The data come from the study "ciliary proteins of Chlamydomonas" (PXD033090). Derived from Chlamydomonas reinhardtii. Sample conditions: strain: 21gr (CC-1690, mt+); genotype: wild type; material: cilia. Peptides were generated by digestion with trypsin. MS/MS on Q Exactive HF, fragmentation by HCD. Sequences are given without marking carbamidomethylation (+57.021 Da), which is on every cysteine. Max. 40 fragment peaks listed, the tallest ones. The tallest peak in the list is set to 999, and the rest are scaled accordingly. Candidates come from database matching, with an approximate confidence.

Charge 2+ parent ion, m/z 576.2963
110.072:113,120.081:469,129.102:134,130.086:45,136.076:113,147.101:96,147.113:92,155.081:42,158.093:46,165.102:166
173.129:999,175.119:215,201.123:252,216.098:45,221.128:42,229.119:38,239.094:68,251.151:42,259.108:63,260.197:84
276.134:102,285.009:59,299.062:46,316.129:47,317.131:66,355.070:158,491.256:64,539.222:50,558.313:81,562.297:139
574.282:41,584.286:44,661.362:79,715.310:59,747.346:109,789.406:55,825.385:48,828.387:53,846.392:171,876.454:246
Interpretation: FQSQVASATGR
Match confidence: secure
Molecular formula: C48H78N16O17
Monoisotopic mass: 1150.5731 Da
Explained intensity: 29%
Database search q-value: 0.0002
From protein: Uncharacterized protein (CHLRE_13g573500v5, A8HSW0)
Protein positions: 31-41
Taxon: Chlamydomonas reinhardtii
Measured neutral mass: 1150.578 Da
Ions assigned: 120.081 = F immonium, 876.454 = y9, 175.119 = y1, 562.297 = y6, 276.134 = b2, 661.362 = y7, 491.256 = y5, 259.108 = b2-NH3, 158.093 = y1-NH3